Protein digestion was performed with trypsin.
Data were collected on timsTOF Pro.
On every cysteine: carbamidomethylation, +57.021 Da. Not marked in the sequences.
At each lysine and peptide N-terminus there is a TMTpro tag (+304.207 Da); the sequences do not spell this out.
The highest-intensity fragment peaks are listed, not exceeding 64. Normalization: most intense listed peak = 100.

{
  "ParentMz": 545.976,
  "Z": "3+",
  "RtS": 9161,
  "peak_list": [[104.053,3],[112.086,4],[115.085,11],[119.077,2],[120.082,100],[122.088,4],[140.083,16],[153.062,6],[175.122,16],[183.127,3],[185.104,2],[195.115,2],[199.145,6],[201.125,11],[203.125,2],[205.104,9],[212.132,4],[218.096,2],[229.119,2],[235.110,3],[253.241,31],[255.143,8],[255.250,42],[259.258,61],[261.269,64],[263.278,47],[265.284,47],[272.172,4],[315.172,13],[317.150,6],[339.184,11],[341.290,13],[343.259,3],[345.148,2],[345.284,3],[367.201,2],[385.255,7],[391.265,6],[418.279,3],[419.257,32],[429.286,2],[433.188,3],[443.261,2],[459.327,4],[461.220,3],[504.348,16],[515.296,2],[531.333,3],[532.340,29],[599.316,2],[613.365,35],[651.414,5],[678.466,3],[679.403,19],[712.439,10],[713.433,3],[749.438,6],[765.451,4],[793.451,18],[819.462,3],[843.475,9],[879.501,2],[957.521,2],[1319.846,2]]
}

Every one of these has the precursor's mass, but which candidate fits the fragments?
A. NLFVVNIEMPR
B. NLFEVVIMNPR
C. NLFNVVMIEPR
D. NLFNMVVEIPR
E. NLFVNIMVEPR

The answer is NLFNMVVEIPR, option D. Per candidate, the matched b and y ions number 6 for A, 6 for B, 8 for C, 11 for D and 6 for E.

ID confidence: very high, 99%
Fragment assignments: {"120.08": "immonium F", "613.37": "y5", "419.26": "b1", "532.34": "b2", "679.40": "b3", "793.45": "b4", "175.12": "y1", "504.35": "a2", "712.44": "y6", "843.48": "y7", "255.14": "y2-17", "385.26": "y3", "391.27": "a1", "651.41": "a3", "112.09": "immonium R-17", "272.17": "y2", "104.05": "immonium M", "957.52": "y8"}